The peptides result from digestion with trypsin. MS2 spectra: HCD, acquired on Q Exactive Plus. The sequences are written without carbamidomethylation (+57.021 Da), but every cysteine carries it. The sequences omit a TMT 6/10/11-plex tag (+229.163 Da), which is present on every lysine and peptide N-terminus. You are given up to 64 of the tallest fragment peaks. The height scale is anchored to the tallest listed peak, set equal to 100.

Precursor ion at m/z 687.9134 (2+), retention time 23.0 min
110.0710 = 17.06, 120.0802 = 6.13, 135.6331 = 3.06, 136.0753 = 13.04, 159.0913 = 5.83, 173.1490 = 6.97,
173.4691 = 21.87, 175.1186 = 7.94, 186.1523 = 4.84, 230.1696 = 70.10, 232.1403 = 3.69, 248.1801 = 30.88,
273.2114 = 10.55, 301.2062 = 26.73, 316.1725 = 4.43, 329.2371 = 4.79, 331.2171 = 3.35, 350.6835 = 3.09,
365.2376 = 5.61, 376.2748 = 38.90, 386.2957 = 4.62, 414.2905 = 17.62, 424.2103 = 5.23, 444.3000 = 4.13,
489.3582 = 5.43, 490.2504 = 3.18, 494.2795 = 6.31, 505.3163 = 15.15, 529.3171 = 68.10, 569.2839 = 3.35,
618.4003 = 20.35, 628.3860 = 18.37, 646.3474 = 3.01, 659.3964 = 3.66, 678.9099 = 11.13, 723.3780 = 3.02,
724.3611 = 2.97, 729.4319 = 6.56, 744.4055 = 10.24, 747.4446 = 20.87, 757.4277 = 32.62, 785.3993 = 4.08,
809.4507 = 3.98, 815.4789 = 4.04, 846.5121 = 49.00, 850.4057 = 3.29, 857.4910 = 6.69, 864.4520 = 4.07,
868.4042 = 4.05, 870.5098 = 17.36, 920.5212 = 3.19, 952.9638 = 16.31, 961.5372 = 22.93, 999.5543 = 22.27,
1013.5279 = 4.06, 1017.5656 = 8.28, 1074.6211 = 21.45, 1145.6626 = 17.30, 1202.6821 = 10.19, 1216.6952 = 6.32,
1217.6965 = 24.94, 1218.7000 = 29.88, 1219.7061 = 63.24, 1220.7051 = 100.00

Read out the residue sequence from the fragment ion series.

Precursor m/z 687.9134, charge 2+, neutral mass 1373.812 Da.

Beginning at water plus a proton (19.018), read the y ions from the C-terminus:
y1 376.2748: +357.2570 = K(+229.16)
y2 505.3163: +129.0415 = E
y3 618.4003: +113.0840 = L/I
y4 747.4446: +129.0443 = E
y5 846.5121: +99.0675 = V
y6 961.5372: +115.0251 = D
y7 1074.6211: +113.0839 = L/I
Difference between MH+ and the last y ion: 300.20 = A with the terminal +229.16

The b ladder begins at 1.007 (a proton) and is read from the N-terminus:
b1 301.2062: +300.1989 = A with the terminal +229.16
b2 414.2905: +113.0843 = L/I
b3 529.3171: +115.0266 = D
b4 628.3860: +99.0689 = V
b5 757.4277: +129.0417 = E
b6 870.5098: +113.0821 = L/I
b7 999.5543: +129.0445 = E
Last b ion to MH+ minus water: 357.25 = K(+229.16)

Result: ALDVELEK, 1373.817 Da (calculated). Note that the steps do not separate L from I.

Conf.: confident
Annotation:
- y1, 376.2748
- y2, 505.3163
- y3, 618.4003
- y4, 747.4446
- y5, 846.5121
- y6, 961.5372
- y7, 1074.6211
- b1, 301.2062
- b2, 414.2905
- b3, 529.3171
- b4, 628.3860
- b5, 757.4277
- b6, 870.5098
- b7, 999.5543
- y4-H2O, 729.4319
- a1, 273.2114
- a2, 386.2957
- precursor-H2O++, 678.9099
- whole tag, 230.1696